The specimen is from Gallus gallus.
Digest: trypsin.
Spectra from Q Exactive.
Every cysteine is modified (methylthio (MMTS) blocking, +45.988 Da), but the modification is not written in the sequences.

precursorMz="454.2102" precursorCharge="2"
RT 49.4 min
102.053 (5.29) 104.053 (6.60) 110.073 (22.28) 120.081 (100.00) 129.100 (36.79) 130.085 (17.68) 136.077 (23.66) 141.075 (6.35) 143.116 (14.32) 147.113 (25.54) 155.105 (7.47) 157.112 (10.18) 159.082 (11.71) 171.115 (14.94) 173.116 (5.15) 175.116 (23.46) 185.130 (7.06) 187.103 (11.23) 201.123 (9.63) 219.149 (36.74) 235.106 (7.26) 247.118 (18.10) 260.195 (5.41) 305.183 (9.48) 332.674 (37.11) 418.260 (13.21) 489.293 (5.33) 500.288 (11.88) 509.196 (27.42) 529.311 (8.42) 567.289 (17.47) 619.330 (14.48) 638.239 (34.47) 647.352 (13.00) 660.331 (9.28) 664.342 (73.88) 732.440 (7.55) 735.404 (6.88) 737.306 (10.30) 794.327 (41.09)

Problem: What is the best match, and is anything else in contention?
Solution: LGVEGCQR
Match confidence: 99%

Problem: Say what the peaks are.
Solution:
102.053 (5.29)[immonium E] 104.053 (6.60)[?] 110.073 (22.28)[?] 120.081 (100.00)[?] 129.100 (36.79)[?] 130.085 (17.68)[?] 136.077 (23.66)[?] 141.075 (6.35)[?] 143.116 (14.32)[a2] 147.113 (25.54)[?] 155.105 (7.47)[?] 157.112 (10.18)[?] 159.082 (11.71)[?] 171.115 (14.94)[b2] 173.116 (5.15)[?] 175.116 (23.46)[?] 185.130 (7.06)[?] 187.103 (11.23)[?] 201.123 (9.63)[?] 219.149 (36.74)[?] 235.106 (7.26)[?] 247.118 (18.10)[?] 260.195 (5.41)[?] 305.183 (9.48)[?] 332.674 (37.11)[?] 418.260 (13.21)[?] 489.293 (5.33)[?] 500.288 (11.88)[?] 509.196 (27.42)[y4] 529.311 (8.42)[?] 567.289 (17.47)[?] 619.330 (14.48)[?] 638.239 (34.47)[y5] 647.352 (13.00)[?] 660.331 (9.28)[?] 664.342 (73.88)[?] 732.440 (7.55)[?] 735.404 (6.88)[?] 737.306 (10.30)[y6] 794.327 (41.09)[y7]

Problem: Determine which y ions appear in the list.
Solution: y4, y5, y6 and y7.

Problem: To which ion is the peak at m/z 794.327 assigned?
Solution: The peak at m/z 794.327 is y7: the last 7 residues (GVEGCQR), charge 1+.

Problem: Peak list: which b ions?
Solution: b2.